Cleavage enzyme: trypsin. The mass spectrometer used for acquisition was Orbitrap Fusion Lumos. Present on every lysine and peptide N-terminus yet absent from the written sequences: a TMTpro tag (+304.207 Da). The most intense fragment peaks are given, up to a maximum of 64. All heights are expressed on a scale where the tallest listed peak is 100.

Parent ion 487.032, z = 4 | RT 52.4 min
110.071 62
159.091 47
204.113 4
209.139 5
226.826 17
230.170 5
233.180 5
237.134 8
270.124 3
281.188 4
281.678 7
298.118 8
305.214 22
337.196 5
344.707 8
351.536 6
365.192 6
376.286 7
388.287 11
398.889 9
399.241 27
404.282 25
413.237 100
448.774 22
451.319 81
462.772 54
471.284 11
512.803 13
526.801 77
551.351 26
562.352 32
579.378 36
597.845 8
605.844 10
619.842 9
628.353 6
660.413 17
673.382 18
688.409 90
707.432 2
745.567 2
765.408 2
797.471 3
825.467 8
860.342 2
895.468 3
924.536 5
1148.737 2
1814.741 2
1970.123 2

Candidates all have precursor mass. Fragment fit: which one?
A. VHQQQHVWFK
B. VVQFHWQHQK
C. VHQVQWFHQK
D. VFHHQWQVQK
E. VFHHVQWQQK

Candidate E, VFHHVQWQQK. The counts of b and y ions that match are 4 for A, 3 for B, 4 for C, 8 for D and 14 for E.

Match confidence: very strong
Assignments:
451.319: y1
579.378: y2
707.432: y3
404.282: b1
551.351: b2
688.409: b3
344.707: b3^2+
825.467: b4
413.237: b4^2+
924.536: b5
462.772: b5^2+
526.801: b6^2+
351.536: b6^3+
619.842: b7^2+
562.352: y2-17
281.678: y2-17^2+
376.286: a1
660.413: a3
797.471: a4
209.139: int HV-28
237.134: int HV
365.192: int HVQ
110.071: imm(H)
159.091: imm(W)
305.214: intact tag